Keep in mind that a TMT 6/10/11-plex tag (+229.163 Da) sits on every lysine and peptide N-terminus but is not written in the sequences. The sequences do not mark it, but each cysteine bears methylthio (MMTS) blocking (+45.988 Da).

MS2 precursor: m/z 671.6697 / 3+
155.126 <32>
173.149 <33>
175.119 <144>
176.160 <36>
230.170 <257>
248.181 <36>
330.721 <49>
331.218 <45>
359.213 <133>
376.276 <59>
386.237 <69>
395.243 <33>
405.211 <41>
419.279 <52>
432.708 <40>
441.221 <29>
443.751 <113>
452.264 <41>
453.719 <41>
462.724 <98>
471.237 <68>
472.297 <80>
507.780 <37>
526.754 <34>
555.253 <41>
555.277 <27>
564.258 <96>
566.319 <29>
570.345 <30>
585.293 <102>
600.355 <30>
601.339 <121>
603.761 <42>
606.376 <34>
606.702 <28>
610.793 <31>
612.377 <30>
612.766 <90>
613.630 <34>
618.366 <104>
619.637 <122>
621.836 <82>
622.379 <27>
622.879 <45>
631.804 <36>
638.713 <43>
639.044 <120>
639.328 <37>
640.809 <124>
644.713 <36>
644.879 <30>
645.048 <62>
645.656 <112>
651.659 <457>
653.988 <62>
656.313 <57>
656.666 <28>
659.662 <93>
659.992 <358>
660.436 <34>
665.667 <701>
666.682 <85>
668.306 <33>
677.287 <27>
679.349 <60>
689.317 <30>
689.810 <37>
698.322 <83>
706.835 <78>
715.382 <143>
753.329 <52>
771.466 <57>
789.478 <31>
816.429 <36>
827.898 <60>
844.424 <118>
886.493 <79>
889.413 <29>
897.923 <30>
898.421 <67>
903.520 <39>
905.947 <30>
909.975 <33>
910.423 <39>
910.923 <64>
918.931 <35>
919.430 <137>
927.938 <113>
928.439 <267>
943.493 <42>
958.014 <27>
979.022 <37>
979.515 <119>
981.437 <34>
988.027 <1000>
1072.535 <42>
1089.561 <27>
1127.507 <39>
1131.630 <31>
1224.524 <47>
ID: ELENEVENEQKR, carrying a calcium ion in place of two protons (+37.947 Da) at an undetermined site
Conf.: 90%
Could also be: none
Observed mass: 2011.987 Da
Explained peaks: [(175.119, "y1"), (230.170, "whole tag"), (330.721, "y3^2"), (331.218, "a1"), (359.213, "b1"), (386.237, "y4-H2O^2"), (395.243, "y4^2"), (443.751, "y5-NH3^2"), (452.264, "y5^2"), (472.297, "b2"), (507.780, "y6-H2O^2"), (566.319, "y7^2"), (601.339, "b3"), (640.809, "y8-H2O^2"), (660.436, "y3"), (665.667, "prec-H2O^3"), (698.322, "y9-NH3^2"), (706.835, "y9^2"), (715.382, "b4"), (771.466, "y4-H2O"), (789.478, "y4"), (827.898, "y11^2"), (886.493, "y5-NH3"), (903.520, "y5"), (981.437, "b6"), (1131.630, "y7"), (1224.524, "b8")]

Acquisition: Derived from Mus musculus. Conditions of this sample: strain: C57BL/6J; material: quadriceps muscle; extract: TiO2 phosphopeptide enrichment (acetyl-lysine flow-through); sex: male; mixed groups: young, aged, aged + Corylin, pooled reference. The sample was digested using trypsin. Spectra were acquired on Orbitrap Fusion Lumos.